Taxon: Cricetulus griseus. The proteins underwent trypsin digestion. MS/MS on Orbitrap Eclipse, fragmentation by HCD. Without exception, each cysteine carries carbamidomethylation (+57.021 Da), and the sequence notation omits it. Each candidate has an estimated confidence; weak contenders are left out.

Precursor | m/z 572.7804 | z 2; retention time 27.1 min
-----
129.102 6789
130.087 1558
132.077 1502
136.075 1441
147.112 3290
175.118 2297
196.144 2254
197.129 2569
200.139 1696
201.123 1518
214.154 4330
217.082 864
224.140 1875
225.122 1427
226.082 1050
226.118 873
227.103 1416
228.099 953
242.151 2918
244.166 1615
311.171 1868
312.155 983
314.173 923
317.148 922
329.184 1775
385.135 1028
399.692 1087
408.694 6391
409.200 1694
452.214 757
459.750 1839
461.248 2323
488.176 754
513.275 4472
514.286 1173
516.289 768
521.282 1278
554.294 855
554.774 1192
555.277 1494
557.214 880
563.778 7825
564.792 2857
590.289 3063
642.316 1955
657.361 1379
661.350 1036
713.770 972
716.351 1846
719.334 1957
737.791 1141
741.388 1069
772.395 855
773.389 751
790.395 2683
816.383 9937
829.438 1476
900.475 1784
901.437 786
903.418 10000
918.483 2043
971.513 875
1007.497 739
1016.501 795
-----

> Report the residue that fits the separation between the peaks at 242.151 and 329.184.
They sit 87.033 apart, and that matches serine (S) (residue mass 87.032).

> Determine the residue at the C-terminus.
It is arginine (R).

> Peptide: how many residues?
The peptide has 10 residues.

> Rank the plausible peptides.
QLSPEESQAR, very strong

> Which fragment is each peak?
175.118 [y1] | 201.123 [internal LS] | 214.154 [a2] | 217.082 [internal ES] | 224.140 [b2-H2O] | 225.122 [b2-NH3] | 227.103 [internal PE] | 242.151 [b2] | 311.171 [b3-H2O] | 312.155 [b3-NH3] | 329.184 [b3] | 399.692 [y7-H2O^2+] | 408.694 [y7^2+] | 452.214 [y8^2+] | 461.248 [y4] | 555.277 [b5] | 563.778 [parent-H2O^2+] | 590.289 [y5] | 719.334 [y6] | 816.383 [y7] | 903.418 [y8] | 1016.501 [y9]

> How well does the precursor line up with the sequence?
The m/z should be 572.7833 in theory, so the error is -5.0 ppm.

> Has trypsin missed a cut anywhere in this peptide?
No missed sites.

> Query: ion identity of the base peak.
The peak at m/z 903.418 belongs to y8, i.e. the last 8 residues (SPEESQAR), charge 1+.